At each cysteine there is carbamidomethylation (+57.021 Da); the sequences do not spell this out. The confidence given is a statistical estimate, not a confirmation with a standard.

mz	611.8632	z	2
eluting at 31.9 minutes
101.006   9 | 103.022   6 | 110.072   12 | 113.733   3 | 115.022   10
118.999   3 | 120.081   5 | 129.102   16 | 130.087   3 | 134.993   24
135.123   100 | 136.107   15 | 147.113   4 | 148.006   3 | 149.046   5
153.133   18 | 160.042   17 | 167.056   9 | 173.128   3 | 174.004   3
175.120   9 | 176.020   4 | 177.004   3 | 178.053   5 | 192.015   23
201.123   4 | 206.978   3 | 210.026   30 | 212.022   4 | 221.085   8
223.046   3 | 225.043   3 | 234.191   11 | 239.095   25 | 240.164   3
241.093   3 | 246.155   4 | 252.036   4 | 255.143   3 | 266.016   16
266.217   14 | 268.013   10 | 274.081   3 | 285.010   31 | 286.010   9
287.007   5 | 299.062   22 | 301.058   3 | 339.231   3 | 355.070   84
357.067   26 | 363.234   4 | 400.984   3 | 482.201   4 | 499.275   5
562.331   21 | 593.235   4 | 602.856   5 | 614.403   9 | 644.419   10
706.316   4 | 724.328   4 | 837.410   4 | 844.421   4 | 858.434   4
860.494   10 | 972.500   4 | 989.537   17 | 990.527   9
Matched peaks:
* 153.13 = y1
* 266.22 = y2
* 644.42 = y5
* 860.49 = y7
* 989.54 = y8
* 562.33 = y9++
* 234.19 = b2
* 363.23 = b3
* 844.42 = b7
* 135.12 = y1-H2O
* 136.11 = y1-NH3
* 602.86 = parent-H2O++
* 110.07 = immonium H
Candidate peptides: {"VK[Label:13C(6)]ETDHQILK[Label:13C(6)]": "99%"}
Elemental formula: C41[13C]12H91N15O17
Calculated monoisotopic mass: 1221.7120 Da
Cleavages seen: 7 of 9
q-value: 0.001
Source protein: Kinesin-like protein KIF20B (Kif20b, Q80WE4)
Precursor neutral mass: 1221.712 Da

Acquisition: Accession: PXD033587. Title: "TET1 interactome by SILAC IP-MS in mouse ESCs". Organism of origin: Mus musculus. Experimental condition: material: embryonic stem cells; silac mix: Tet1 FLAG IP (light) vs empty vector IP (heavy). The protein sample was treated with trypsin for digestion. Acquisition: HCD on LTQ Orbitrap Velos.